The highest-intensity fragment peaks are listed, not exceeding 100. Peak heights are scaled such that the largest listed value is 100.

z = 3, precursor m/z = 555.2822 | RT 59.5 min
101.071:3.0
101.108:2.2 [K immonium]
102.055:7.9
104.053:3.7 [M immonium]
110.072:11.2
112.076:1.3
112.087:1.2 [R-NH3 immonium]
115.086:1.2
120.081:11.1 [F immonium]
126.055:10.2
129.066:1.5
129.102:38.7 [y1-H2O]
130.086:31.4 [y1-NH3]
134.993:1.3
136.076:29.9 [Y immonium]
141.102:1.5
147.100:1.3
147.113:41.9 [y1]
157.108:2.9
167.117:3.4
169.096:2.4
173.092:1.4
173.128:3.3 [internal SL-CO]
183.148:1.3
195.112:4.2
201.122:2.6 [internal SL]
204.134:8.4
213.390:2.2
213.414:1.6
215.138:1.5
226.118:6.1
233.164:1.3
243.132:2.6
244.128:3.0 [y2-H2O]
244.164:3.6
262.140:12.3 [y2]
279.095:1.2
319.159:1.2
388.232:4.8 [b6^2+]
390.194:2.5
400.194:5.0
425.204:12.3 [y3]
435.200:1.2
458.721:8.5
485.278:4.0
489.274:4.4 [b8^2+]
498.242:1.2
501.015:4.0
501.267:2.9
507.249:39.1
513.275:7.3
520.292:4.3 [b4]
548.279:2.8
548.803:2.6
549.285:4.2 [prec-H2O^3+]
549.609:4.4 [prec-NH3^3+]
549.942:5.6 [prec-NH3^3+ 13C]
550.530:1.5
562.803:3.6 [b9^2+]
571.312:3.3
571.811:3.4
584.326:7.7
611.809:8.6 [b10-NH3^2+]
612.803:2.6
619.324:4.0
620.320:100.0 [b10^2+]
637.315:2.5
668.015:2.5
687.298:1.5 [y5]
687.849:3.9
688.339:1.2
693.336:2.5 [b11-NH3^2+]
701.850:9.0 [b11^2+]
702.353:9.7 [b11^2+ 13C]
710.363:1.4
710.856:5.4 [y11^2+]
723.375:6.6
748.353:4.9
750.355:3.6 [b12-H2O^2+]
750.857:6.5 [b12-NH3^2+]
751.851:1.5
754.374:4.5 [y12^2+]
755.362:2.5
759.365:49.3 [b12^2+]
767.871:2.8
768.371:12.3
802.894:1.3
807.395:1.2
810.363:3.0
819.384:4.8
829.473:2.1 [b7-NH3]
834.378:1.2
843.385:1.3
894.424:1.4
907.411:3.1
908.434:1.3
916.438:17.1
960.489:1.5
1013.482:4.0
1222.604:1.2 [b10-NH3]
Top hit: RSLYVRAMFDYDK
Chance of being right: 99%
Error: +3.6 ppm
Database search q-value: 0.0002
Neutral mass: 1662.825 Da

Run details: The biological material was derived from Mus musculus. Recorded for this sample: strain: C57BL/10J; extract: SDS lysate, MED FASP LysC and trypsin digest. Cleaved with trypsin. Fragmentation: HCD; instrument: Q Exactive HF.